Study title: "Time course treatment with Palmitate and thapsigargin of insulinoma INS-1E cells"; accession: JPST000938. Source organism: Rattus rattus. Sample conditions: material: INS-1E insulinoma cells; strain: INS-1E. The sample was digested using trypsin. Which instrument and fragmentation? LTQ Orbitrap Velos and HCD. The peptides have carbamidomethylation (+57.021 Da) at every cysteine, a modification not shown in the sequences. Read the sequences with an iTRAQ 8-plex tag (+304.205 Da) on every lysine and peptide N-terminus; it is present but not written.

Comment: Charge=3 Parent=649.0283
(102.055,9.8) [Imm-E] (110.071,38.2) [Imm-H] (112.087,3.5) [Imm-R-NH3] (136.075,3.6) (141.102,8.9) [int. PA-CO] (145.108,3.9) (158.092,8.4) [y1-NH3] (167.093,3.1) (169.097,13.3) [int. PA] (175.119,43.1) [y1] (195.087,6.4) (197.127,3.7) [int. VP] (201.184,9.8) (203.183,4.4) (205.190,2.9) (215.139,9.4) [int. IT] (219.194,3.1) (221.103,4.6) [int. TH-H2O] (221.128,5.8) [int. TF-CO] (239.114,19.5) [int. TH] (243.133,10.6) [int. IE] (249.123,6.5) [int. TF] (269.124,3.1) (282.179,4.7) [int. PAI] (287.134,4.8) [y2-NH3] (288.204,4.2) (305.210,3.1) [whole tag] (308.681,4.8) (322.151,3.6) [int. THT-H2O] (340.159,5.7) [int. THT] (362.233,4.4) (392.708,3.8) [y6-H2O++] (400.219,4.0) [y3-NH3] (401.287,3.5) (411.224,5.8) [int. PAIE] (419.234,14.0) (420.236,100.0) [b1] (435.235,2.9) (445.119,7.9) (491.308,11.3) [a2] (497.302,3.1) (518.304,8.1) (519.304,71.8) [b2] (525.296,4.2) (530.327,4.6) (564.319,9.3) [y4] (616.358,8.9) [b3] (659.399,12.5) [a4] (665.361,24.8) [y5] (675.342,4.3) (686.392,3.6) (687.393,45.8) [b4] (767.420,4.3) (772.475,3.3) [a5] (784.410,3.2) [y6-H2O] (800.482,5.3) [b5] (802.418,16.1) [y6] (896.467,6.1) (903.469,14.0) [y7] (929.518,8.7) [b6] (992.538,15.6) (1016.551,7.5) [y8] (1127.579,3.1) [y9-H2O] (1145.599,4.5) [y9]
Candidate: DVPAIEITHTFLER (confidence 99%)
Molecular formula: C81[13C]7H141N22[15N]O26; Precursor mass error: +0.4 ppm; Explained intensity: 81%; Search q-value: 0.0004; Measured neutral mass: 1944.063 Da